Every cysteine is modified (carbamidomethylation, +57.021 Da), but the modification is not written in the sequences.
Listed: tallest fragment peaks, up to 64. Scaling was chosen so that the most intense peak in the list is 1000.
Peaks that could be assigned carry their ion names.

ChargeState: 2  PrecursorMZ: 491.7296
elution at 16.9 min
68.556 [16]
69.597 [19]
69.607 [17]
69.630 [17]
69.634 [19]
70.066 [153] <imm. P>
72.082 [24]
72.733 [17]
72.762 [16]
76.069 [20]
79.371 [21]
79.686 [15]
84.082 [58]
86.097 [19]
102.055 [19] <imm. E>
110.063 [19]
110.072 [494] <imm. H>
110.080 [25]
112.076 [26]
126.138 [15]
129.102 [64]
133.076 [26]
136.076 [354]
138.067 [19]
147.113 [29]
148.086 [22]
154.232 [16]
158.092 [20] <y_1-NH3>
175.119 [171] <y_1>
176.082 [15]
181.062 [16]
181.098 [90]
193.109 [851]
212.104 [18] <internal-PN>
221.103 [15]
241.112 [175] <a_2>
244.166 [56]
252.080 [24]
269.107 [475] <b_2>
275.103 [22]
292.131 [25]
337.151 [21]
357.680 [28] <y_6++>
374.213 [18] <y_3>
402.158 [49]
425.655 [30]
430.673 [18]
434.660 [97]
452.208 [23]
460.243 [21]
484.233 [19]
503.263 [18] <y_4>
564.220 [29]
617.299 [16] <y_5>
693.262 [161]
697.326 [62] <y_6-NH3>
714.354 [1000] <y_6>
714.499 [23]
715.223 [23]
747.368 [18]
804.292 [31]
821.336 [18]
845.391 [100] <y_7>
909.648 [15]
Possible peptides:
1. HMPNEQAR, probability 99%
Molecular formula: C39H63N15O13S
Theoretical neutral mass: 981.4450 Da
Precursor error: -0.4 ppm
Matched intensity: 52%
Bonds covered: 6 of 7
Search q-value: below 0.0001
Source protein: 26S proteasome non-ATPase regulatory subunit 2 (Rpn1, Q9VW54)
Organism: Drosophila melanogaster
Measured neutral mass: 981.445 Da
Order taken from the database: Q6-A7

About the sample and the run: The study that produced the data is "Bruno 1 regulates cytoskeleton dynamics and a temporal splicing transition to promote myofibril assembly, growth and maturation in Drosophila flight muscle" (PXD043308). In terms of species, the sample is from Drosophila melanogaster. Protease used: trypsin. Recorded with HCD fragmentation (instrument: Q Exactive HF).